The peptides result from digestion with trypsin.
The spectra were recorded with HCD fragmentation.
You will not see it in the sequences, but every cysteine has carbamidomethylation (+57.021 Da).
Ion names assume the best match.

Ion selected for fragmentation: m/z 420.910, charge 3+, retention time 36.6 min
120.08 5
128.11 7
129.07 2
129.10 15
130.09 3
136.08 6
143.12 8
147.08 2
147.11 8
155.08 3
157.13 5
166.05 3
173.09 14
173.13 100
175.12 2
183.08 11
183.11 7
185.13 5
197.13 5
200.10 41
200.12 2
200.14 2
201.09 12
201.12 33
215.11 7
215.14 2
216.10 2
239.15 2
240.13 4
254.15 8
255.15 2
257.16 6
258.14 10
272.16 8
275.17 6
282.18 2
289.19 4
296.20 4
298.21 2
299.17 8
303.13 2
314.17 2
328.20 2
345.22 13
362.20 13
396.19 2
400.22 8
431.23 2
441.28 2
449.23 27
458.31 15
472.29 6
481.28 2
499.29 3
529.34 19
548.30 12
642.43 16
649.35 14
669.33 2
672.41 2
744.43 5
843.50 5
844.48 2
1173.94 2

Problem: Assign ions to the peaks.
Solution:
- y(1) +K, 147.11
- y(2) +Q, 275.17
- y(3) +S, 362.20
- y(4) +S, 449.23
- y(5) +V, 548.30
- y(6) +T, 649.35
- b(2) +SI, 201.12
- b(3) +A, 272.16
- b(4) +Q, 400.22
- b(5) +V, 499.29
- y(1)-H2O, 129.10
- y(1)-NH3, 130.09
- y(2)-H2O, 257.16
- y(2)-NH3, 258.14
- y(3)-NH3²⁺, 173.09
- y(4)-H2O, 431.23
- y(7)-H2O, 744.43
- y(8)-H2O, 843.50
- y(8)-NH3, 844.48
- b(2)-H2O, 183.11
- b(3)-H2O, 254.15
- b(5)-H2O, 481.28
- a(2), 173.13
- int. IA-CO, 157.13
- int. IA, 185.13
- int. LT-H2O, 197.13
- int. AQ, 200.10
- int. LT, 215.14
- int. SQ, 216.10
- int. AQV, 299.17
- int. SSQ, 303.13

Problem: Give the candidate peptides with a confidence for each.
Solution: SIAQVLTVSSQK
Reliability: 0.99
Runners-up: none close

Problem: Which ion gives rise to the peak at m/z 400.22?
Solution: Ion: b(4). m/z: 400.22. Corresponds to the first 4 residues (SIAQ), charge 1+.

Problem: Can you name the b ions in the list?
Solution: b2, b3, b4 and b5.

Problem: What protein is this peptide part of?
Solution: Large ribosomal subunit protein uL29x (RPL35C, Q9M3D2), residues 53 to 64; it is shared, with other genes numbering 3.

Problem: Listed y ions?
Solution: y1, y2, y3, y4, y5 and y6.